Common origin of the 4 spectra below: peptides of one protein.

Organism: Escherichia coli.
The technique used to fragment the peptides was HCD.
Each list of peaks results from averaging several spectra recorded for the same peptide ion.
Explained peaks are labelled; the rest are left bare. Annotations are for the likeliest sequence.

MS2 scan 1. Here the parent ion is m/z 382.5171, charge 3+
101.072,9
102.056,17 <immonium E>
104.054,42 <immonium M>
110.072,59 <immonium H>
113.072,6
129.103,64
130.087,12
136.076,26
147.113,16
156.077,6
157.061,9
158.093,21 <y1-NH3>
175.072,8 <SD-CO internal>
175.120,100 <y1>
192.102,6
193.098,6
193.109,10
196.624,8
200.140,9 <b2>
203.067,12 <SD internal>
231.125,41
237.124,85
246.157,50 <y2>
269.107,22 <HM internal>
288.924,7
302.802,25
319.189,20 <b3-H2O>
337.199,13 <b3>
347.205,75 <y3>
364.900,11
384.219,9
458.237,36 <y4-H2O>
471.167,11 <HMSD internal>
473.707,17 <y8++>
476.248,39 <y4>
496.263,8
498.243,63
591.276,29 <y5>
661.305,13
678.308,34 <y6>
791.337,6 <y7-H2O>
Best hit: AKHMSDETAR (99%)

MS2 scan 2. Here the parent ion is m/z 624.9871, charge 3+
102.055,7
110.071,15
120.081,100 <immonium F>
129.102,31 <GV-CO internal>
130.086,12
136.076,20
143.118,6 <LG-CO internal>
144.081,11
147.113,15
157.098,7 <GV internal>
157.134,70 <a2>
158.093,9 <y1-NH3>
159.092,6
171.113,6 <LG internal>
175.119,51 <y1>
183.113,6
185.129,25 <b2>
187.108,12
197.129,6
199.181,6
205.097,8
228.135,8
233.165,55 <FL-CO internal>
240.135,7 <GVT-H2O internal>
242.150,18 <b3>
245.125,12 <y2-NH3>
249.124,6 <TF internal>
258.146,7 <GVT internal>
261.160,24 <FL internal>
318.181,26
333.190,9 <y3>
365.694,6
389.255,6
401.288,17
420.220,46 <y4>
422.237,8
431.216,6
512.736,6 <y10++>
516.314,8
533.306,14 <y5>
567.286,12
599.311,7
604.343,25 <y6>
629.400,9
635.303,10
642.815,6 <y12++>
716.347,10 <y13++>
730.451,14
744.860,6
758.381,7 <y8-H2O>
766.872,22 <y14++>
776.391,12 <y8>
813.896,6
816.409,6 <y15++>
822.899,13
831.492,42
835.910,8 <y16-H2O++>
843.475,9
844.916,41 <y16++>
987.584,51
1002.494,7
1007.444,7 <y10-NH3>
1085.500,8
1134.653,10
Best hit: ALGVTFFLPEGDAISASR with a sodium ion in place of a proton (+21.982 Da); the site is not settled (99%)

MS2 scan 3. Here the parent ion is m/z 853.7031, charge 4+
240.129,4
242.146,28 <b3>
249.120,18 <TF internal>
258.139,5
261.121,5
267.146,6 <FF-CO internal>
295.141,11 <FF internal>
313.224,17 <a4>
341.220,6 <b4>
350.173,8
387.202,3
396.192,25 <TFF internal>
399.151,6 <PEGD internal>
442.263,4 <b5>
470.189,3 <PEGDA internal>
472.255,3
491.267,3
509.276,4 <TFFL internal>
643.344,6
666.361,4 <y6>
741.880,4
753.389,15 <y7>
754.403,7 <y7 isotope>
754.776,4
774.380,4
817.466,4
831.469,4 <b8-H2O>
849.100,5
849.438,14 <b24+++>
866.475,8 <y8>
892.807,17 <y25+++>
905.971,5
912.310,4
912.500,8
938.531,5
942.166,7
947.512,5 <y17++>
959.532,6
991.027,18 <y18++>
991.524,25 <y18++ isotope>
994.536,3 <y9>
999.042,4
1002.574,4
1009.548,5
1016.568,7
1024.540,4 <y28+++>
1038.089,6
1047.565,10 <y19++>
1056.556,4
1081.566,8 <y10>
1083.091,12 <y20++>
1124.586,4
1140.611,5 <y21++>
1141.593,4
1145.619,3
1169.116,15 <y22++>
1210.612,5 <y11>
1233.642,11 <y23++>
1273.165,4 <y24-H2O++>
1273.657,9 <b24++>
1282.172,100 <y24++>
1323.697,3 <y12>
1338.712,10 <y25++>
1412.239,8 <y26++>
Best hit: ALGVTFFLPEGDAISASRQKLESQISTLYGGR (99%)

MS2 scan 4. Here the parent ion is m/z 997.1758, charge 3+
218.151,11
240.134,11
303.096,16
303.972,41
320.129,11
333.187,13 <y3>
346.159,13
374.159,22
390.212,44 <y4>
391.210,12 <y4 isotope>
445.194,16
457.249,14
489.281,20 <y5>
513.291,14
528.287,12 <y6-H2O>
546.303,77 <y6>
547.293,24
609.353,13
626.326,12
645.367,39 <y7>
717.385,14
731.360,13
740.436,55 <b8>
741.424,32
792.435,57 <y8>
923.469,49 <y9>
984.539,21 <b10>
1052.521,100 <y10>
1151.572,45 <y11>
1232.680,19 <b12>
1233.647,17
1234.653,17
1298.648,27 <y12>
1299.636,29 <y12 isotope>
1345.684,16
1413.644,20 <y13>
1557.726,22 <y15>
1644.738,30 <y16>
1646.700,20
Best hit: AIAGEAKVPFFTISGSDFVEMFVGVGASR (99%)

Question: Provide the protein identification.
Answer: ATP-dependent zinc metalloprotease FtsH (ftsH, P0AAI3).

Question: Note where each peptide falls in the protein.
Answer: AIAGEAKVPFFTISGSDFVEMFVGVGASR (204-232), ALGVTFFLPEGDAISASR (442-459), ALGVTFFLPEGDAISASRQKLESQISTLYGGR (442-473), AKHMSDETAR (534-543).

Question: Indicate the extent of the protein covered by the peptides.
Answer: Together they cover 71 out of 644 residues (11%).